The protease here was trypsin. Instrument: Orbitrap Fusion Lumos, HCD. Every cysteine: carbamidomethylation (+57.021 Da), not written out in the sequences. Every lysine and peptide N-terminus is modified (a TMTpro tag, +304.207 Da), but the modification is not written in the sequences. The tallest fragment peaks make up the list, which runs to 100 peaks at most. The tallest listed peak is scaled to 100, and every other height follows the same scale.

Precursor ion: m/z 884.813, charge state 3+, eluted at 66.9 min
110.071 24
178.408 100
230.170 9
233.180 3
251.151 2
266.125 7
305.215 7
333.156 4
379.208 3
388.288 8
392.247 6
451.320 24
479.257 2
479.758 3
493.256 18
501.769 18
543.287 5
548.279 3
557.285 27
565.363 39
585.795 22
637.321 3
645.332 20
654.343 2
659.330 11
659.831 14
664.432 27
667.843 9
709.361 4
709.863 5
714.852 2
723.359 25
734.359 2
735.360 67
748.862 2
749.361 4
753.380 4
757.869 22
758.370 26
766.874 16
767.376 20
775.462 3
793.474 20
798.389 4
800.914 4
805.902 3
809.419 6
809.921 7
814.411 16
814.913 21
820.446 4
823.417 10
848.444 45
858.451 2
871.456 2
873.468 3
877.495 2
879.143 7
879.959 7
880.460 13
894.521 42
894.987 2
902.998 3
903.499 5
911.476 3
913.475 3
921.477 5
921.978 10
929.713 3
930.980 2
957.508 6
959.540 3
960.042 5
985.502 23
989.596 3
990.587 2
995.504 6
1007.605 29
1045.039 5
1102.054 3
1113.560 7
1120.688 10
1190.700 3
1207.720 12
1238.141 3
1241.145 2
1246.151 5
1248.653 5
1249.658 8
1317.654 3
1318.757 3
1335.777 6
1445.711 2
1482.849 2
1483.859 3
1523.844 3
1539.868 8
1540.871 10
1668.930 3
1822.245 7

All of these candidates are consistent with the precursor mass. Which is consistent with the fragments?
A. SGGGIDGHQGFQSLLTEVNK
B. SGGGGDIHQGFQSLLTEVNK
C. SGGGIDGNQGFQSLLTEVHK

Best fit: B
Matched b and y ions by option: 26 for A, 28 for B and 4 for C.

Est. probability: 99%
Annotation:
110.071: immonium H
251.151: internal IH
266.125: internal HQ
305.215: tag ion
333.156: internal QGF
379.208: internal IHQ
392.247: b1
451.320: y1
493.256: b8^2
548.279: b9-H2O^2
557.285: b9^2
565.363: y2
585.795: b10^2
659.330: b11^2
659.831: b11^2+i
664.432: y3
714.852: b12-NH3^2
723.359: b12^2
735.360: b6
757.869: b13-H2O^2
758.370: b13-H2O^2+i
766.874: b13^2
767.376: b13^2+i
775.462: y4-H2O
793.474: y4
814.411: b14-H2O^2
814.913: b14-H2O^2+i
820.446: a7
823.417: b14^2
848.444: b7
877.495: y5-NH3
879.143: precursor-NH3^3
879.959: b15^2
880.460: b15^2+i
894.521: y5
902.998: y13^2
903.499: y13^2+i
921.477: b16-H2O^2
921.978: b16-NH3^2
957.508: a8
959.540: y14^2
960.042: y14^2+i
985.502: b8
989.596: y6-H2O
990.587: y6-NH3
1007.605: y6
1113.560: b9
1120.688: y7
1190.700: y8-NH3
1207.720: y8
1317.654: b11
1318.757: y9-NH3
1335.777: y9
1445.711: b12
1482.849: y10
1483.859: y10+i
1539.868: y11
1540.871: y11+i